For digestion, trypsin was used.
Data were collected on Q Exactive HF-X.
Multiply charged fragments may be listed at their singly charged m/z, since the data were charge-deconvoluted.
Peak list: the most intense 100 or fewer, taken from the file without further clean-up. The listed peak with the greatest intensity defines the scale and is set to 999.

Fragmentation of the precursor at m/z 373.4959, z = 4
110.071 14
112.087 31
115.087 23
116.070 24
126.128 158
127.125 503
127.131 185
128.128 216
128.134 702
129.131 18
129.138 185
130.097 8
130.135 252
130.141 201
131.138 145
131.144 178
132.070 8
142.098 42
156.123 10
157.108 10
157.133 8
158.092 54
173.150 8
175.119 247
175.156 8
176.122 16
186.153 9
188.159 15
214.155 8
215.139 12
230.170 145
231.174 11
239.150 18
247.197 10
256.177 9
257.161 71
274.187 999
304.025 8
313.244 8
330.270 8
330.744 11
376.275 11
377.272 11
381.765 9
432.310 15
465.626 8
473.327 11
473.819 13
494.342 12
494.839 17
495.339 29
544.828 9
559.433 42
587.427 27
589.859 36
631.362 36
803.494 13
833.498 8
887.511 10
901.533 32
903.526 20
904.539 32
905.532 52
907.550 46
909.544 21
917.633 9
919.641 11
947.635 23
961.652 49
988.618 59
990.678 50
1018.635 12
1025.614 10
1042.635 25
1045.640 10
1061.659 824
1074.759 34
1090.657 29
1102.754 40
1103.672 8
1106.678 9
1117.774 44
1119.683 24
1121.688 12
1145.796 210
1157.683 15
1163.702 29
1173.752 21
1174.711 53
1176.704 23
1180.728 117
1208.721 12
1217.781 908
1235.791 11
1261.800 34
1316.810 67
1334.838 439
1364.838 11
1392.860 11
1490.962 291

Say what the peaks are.
y1 (175.119), y2 (274.187), y5 (803.494), y6 (904.539), b1 (587.427), b4 (1102.754), b5 (1217.781), y1-H2O (157.108), y1-NH3 (158.092), y2-H2O (256.177), y2-NH3 (257.161), y6-NH3 (887.511), a1 (559.433), a4 (1074.759), prec (1490.962), internal TGK(+229.16)D (631.362), imm(R-NH3) (112.087), tag ion (230.170), tag reporter (126.128), tag reporter (127.125), tag reporter (127.131), tag reporter (128.128), tag reporter (128.134), tag reporter (129.131), tag reporter (129.138), tag reporter (130.135), tag reporter (130.141), tag reporter (131.138), tag reporter (131.144), y1 13C (176.122), tag ion 13C (231.174)

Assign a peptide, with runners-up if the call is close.
(+229.16)-K(+229.16)TGK(+229.16)DVR
Probability correct: 0.99

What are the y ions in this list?
y1, y2, y5 and y6.

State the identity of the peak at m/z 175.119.
m/z 175.119 is identified as y1, representing the last residue (R), charge 1+.

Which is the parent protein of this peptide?
Endoplasmic reticulum chaperone BiP (HSPA5, P11021), residues 273 to 279.

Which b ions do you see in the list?
b1, b4 and b5.